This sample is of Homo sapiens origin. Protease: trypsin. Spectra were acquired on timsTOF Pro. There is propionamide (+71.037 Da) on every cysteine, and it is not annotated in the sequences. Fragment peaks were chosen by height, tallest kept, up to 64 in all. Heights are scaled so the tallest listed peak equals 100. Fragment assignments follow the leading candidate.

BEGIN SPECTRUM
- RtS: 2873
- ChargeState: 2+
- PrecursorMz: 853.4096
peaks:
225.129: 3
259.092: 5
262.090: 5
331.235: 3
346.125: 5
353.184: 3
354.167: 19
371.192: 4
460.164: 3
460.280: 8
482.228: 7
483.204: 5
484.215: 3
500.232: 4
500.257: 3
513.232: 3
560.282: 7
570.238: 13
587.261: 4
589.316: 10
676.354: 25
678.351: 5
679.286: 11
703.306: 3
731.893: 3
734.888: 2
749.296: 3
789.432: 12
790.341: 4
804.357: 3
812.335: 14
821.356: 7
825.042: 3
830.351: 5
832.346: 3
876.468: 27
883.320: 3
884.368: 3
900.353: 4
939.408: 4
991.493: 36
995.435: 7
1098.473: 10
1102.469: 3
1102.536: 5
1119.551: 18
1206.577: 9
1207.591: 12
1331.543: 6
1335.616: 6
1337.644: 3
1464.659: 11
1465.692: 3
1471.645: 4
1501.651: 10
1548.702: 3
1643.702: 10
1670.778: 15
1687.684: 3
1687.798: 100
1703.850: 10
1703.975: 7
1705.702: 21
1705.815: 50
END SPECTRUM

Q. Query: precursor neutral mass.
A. 1704.805 Da, calculated as (m/z − 1.00728) × 2.

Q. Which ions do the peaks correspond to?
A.
- y_3, 331.235
- y_4, 460.280
- y_5, 589.316
- y_6, 676.354
- y_7, 789.432
- y_8, 876.468
- y_9, 991.493
- y_10, 1119.551
- y_10++, 560.282
- y_11, 1206.577
- y_12, 1335.616
- y_13, 1464.659
- b_3, 371.192
- b_4, 500.232
- b_5, 587.261
- b_7, 830.351
- y_10-NH3, 1102.536
- b_3-H2O, 353.184
- b_3-NH3, 354.167
- b_4-H2O, 482.228
- b_4-NH3, 483.204
- b_5-NH3, 570.238
- b_7-H2O, 812.335
- b_8-NH3, 900.353
- b_13-NH3, 1471.645
- precursor, 1705.815
- internal EE, 259.092
- internal EES, 346.125
- internal ESQD, 460.164
- y_11 isotope, 1207.591

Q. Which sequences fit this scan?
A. {"QLEESQDSLSEELAK": "almost certain"}

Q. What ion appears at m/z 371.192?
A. That peak, m/z 371.192, is b_3: the first 3 residues (QLE), charge 1+.